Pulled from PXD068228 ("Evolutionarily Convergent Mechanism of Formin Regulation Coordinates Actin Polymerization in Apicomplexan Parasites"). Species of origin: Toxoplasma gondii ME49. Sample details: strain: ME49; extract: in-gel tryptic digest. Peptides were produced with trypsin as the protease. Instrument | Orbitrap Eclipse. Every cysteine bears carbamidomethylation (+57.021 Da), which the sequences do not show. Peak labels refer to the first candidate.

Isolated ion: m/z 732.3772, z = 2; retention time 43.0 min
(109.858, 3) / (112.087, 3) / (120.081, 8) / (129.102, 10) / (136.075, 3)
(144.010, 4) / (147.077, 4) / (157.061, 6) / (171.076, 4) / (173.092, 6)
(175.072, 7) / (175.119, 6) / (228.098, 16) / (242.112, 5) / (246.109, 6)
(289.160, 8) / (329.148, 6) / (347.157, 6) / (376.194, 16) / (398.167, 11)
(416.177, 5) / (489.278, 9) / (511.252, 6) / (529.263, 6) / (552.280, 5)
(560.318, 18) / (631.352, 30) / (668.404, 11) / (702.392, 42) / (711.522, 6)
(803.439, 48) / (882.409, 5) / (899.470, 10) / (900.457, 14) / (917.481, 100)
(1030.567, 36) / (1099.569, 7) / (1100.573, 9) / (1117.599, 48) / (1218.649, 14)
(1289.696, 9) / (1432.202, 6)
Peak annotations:
112.087: R-NH3 immonium
147.077: a2
157.061: b2-H2O
173.092: AT internal
175.072: b2
175.119: y1
228.098: b3-H2O
246.109: b3
289.160: y3
329.148: b4-H2O
347.157: b4
376.194: y4
416.177: b5-H2O
489.278: y5
529.263: b6-H2O
560.318: y6
631.352: y7
702.392: y8
803.439: y9
899.470: y10-H2O
900.457: y10-NH3
917.481: y10
1030.567: y11
1100.573: y12-NH3
1117.599: y12
1218.649: y13
1289.696: y14
Candidates: {"SSATSLNTAAALSGGR": "99%"}
PTMs: none
Chemical formula: C58H102N20O24
Mass error: +1.5 ppm
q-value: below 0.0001
Order taken from the database: none